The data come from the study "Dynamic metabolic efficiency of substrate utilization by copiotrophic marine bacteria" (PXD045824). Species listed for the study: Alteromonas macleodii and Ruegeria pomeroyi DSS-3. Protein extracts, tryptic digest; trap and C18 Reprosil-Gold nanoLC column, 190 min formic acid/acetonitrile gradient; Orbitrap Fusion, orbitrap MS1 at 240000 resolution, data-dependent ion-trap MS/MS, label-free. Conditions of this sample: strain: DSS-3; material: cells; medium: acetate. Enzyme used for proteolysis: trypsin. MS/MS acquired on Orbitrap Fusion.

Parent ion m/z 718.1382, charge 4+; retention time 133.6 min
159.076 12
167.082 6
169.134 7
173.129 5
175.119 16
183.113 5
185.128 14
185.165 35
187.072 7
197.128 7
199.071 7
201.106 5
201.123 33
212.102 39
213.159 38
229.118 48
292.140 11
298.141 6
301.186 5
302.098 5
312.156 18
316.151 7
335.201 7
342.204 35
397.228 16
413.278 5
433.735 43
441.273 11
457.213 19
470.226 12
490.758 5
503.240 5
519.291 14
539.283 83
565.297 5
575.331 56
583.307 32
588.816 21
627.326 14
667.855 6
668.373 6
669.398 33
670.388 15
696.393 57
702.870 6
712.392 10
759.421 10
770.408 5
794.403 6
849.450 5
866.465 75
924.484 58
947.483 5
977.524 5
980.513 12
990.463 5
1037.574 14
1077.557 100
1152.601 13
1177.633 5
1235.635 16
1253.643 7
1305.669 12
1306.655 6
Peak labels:
* 175.119 = y1
* 575.331 = y5
* 712.392 = y6
* 866.465 = y8
* 433.735 = y8(2+)
* 980.513 = y9
* 490.758 = y9(2+)
* 1077.557 = y10
* 539.283 = y10(2+)
* 588.816 = y11(2+)
* 1305.669 = y12
* 702.870 = y13(2+)
* 759.421 = y14(2+)
* 583.307 = b6
* 696.393 = b7
* 924.484 = b9
* 1037.574 = b10
* 1152.601 = b11
* 1253.643 = b12
* 565.297 = b6-18
* 1235.635 = b12-18
* 159.076 = int AS
* 169.134 = int PV-28
* 173.129 = int TV-28
* 183.113 = int TV-18
* 185.165 = int VI-28
* 197.128 = int PV
* 201.123 = int TV
* 212.102 = int PN
* 213.159 = int VI
* 229.118 = int DL
* 292.140 = int PGH
* 298.141 = int SDL-18
* 316.151 = int SDL
* 342.204 = int IVE
* 413.278 = int TVIV
* 441.273 = int VIVE
* 457.213 = int DLPM
* 470.226 = int PVASD
* 503.240 = int PNPGH
ID: IPVASDLPMIDTVIVEVPNPGHPFGVR (prob. 0.95)
Chemical formula: C131H209N33O37S; Calculated monoisotopic mass: 2868.5208 Da; Precursor error: +1.0 ppm; Explained intensity: 82%; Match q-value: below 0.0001; From protein: Xanthine dehydrogenase family protein, large subunit (SPOA0414, Q5LKG7); Protein positions: 683-709; Precursor neutral mass: 2868.524 Da